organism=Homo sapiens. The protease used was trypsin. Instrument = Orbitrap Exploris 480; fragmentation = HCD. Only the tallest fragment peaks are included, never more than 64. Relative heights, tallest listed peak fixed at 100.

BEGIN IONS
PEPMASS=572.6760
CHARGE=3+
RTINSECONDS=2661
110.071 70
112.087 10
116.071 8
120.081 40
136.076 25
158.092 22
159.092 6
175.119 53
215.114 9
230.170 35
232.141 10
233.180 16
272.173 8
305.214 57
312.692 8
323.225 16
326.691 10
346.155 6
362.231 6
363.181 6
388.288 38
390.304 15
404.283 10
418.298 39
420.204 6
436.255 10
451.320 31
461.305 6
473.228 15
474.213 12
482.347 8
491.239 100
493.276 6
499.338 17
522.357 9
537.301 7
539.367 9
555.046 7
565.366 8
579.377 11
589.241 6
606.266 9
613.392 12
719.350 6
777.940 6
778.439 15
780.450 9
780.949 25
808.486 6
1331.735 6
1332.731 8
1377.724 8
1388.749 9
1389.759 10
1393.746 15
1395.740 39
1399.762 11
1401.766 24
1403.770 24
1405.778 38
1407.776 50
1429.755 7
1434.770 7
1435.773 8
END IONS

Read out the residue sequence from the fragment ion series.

The uncharged mass of the precursor at m/z 572.6760 (3+) is 1715.006 Da.

Take water plus a proton (19.018) as the start and read the y series from the C-terminus:
y1 175.119: +156.101 = R
y2 232.141: +57.022 = G
y3 363.181: +131.040 = M
y4 491.239: +128.058 = Q
y5 606.266: +115.027 = D
y6 719.350: +113.084 = L/I
Taking the last y ion from MH+ leaves 996.66 = a gap, left open

The b series is read from the N-terminus and starts from a proton (1.007):
b1 418.298: +417.291 = L/I with the terminal +304.21
b2 565.366: +147.068 = F

The complement of y 719.350 lies 432.30 from b 565.366: K(+304.21)

Peptide match [TMTpro]-IFK[TMTpro]IDQMGR; calc. mass 1715.005 Da. Caveat: nothing in these steps tells L from I.

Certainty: very high
Peaks accounted for:
175.119 → y1
232.141 → y2
363.181 → y3
491.239 → y4
606.266 → y5
719.350 → y6
418.298 → b1
565.366 → b2
499.338 → b3++
613.392 → b5++
158.092 → y1-NH3
215.114 → y2-NH3
346.155 → y3-NH3
473.228 → y4-H2O
474.213 → y4-NH3
589.241 → y5-NH3
390.304 → a1
808.486 → internal-FK[TMTpro]ID
112.087 → immonium R-NH3
120.081 → immonium F
305.214 → tag ion